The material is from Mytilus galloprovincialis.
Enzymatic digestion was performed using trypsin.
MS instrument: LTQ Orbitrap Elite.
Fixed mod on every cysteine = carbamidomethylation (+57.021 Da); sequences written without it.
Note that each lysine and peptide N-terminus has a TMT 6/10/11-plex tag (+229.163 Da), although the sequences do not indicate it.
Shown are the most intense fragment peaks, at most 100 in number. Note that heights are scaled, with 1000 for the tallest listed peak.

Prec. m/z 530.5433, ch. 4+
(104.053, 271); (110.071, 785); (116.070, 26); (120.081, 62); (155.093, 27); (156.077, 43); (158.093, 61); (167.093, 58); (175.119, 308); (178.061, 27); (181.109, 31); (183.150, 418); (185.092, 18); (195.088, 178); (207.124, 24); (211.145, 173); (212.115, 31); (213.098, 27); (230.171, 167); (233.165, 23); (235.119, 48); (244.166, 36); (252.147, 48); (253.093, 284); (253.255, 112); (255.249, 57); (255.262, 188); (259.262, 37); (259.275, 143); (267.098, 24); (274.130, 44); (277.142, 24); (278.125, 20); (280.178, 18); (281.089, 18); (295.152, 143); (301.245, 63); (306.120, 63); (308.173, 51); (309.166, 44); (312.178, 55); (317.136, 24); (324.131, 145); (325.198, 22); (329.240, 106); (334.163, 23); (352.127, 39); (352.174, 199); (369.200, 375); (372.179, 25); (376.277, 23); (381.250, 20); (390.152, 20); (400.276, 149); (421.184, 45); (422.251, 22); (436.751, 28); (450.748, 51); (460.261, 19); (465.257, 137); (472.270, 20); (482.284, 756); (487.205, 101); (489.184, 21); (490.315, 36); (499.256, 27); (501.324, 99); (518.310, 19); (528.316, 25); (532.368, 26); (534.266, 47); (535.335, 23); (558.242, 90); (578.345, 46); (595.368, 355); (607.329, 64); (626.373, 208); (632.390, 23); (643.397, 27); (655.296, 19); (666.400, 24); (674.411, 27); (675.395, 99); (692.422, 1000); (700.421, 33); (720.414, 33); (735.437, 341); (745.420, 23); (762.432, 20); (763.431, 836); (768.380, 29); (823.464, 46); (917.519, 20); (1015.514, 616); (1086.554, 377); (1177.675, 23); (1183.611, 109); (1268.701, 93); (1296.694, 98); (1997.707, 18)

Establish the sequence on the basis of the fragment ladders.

The precursor ion at m/z 530.5433 carries charge 4+, so its neutral mass is 2118.144 Da.

From the C-terminus, the y series, with water plus one proton (19.018) as its origin:
y1 175.119: +156.101 = R
y2 312.178: +137.059 = H
y3 369.200: +57.022 = G
y4 482.284: +113.084 = L/I
y5 595.368: +113.084 = L/I
y6 692.422: +97.054 = P
y7 823.464: +131.042 = M
MH+ exceeds the last y ion by 1295.69, corresponding to a stretch that the mass alone does not identify

b ladder from the N-terminus, baseline proton = 1.007:
b1 329.240: +328.233 = V with the terminal +229.16
b2 400.276: +71.036 = A
b4 626.373: +226.097 = tentatively E + P, order unknown
b5 763.431: +137.058 = H
b7 1015.514: +252.083 = tentatively D + H, order unknown
b8 1086.554: +71.040 = A
b9 1183.611: +97.057 = P
b10 1296.694: +113.083 = L/I

These singly charged ions give only part of the sequence: VA(226.097 Da)H(252.083 Da)APLMPLLGHR. Leu and Ile weigh the same, so both are written L.

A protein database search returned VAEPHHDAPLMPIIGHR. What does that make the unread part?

226.097 Da is EP, whose residues add up to 226.095.
252.083 Da is HD, whose residues add up to 252.086.
The peptide's calculated mass is 2118.136 Da.

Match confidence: near certain
Assigned peaks:
104.053: immonium M
110.071: immonium H
158.093: y1-NH3+
167.093: int GH-CO
175.119: y1+
183.150: int PL-CO
195.088: int GH
207.124: int PH-CO
211.145: int PL
230.171: whole tag
235.119: int PH
253.093: int HD
295.152: y2-NH3+
301.245: a1+
308.173: int IGH
312.178: y2+
324.131: int HDA
329.240: b1+
352.174: y3-NH3+
369.200: y3+
372.179: int PHH
381.250: int PIIG
390.152: int HHD
400.276: b2+
421.184: int HDAP
450.748: b6++
460.261: y8-NH3++
465.257: y4-NH3+
482.284: y4+
487.205: int PHHD
499.256: b7-H2O++
501.324: a3+
518.310: int PIIGH
558.242: int PHHDA
578.345: y5-NH3+
595.368: y5+
626.373: b4+
655.296: int PHHDAP
675.395: y6-NH3+
692.422: y6+
735.437: a5+
745.420: b5-H2O+
763.431: b5+
823.464: y7+
1015.514: b7+
1086.554: b8+
1183.611: b9+
1268.701: a10+
1296.694: b10+